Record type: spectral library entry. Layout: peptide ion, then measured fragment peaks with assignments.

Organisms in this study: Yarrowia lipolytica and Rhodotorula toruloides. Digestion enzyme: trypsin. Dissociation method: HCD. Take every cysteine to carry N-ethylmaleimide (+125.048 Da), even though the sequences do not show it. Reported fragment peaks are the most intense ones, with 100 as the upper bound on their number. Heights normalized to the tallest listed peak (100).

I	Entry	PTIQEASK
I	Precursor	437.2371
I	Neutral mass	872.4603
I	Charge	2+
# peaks
116.0695; 2%
120.0800; 1%
126.0904; 2%
129.1013; 10% [y1-H2O]
130.0853; 6% [y1-NH3]
147.1118; 10% [y1]
153.1017; 1%
159.0753; 1% [int(AS)]
171.1117; 34% [a2]
175.1176; 1%
178.3241; 3%
181.0961; 14% [b2-H2O]
187.1431; 5% [int(TI-CO)]
197.1277; 2% [int(TI-H2O)]
199.0867; 1%
199.1067; 31% [b2]
215.1381; 2% [int(TI)]
216.1330; 5% [y2-H2O]
234.1438; 12% [y2]
240.0981; 1% [int(QE-H2O)]
242.1487; 5% [int(IQ)]
258.1072; 5% [int(QE)]
294.1803; 6% [b3-H2O]
305.1810; 15% [y3]
312.1183; 1%
312.1910; 3% [b3]
329.1447; 6% [int(QEA)]
329.2166; 1%
338.1848; 1% [y6 2+]
343.1968; 2% [int(TIQ)]
353.1818; 1% [int(IQE-H2O)]
371.1917; 4% [int(IQE)]
398.1649; 1%
415.2234; 2%
416.2122; 4% [y4-H2O]
428.2306; 5% [prec-H2O 2+]
428.7243; 2% [prec-NH3 2+]
434.2240; 15% [y4]
440.2494; 5% [b4]
442.2292; 3% [int(IQEA)]
472.2386; 4% [int(TIQE)]
482.2236; 1%
487.2975; 3%
525.2645; 2%
526.2587; 1%
527.2477; 2%
529.2635; 1%
543.2765; 2%
544.2720; 8% [y5-H2O]
545.2558; 13% [y5-NH3]
562.2825; 26% [y5]
569.2911; 6% [b5]
573.2550; 1%
622.3184; 1% [b6-H2O]
628.3622; 1%
630.3076; 1%
640.3280; 3% [b6]
657.3565; 2% [y6-H2O]
675.3665; 72% [y6]
687.4114; 1%
709.3505; 1% [b7-H2O]
727.3605; 1% [b7]
732.3898; 1%
745.3772; 2%
758.4044; 9% [y7-H2O]
759.3869; 1% [y7-NH3]
776.4133; 100% [y7]
786.3976; 11%
Estimated probability: 0.99

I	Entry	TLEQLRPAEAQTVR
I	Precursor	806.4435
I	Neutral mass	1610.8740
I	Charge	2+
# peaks
110.0712; 7%
110.4039; 3%
112.0863; 3% [imm. R-NH3]
129.0649; 3%
129.4783; 3%
133.6614; 3%
158.0918; 5% [y1-NH3]
173.1283; 8%
175.1184; 30% [y1]
178.3249; 12%
187.1435; 23% [a2]
200.1030; 5% [int(AQ)]
201.6022; 8%
201.6234; 8%
207.1236; 7%
211.5461; 4%
215.1392; 14% [b2]
235.1186; 28%
236.0245; 4%
257.1612; 5% [y2-NH3]
273.1373; 5%
288.4326; 4%
298.1422; 4% [int(PAE)]
310.5958; 5%
336.6836; 5%
344.1833; 9% [b3]
358.2083; 7% [y3-NH3]
375.2344; 5% [y3]
398.1844; 10%
472.2431; 8% [b4]
480.2177; 10%
561.2493; 6%
574.3324; 27% [y5]
585.3252; 6% [b5]
615.2927; 13%
625.2729; 15%
634.8575; 45% [y11 2+]
643.2843; 47%
660.8477; 8% [b12-H2O 2+]
710.3881; 5% [b13-H2O 2+]
724.3954; 8% [b6-NH3]
741.4280; 24% [b6]
760.3369; 7%
761.3344; 9%
778.3526; 42%
783.9345; 6%
784.4328; 100%
788.3389; 56%
797.4400; 26% [prec-H2O 2+]
871.4644; 75% [y8]
930.3563; 5%
1010.5411; 25% [y9-NH3]
1038.5575; 34% [b9]
1109.5902; 13% [b10]
1123.6312; 8% [y10-NH3]
1237.6506; 10% [b11]
1251.6722; 9% [y11-NH3]
1338.7188; 9% [b12]
1380.6974; 9%
1409.7816; 9% [a13]
1437.7640; 20% [b13]
Estimated probability: 0.99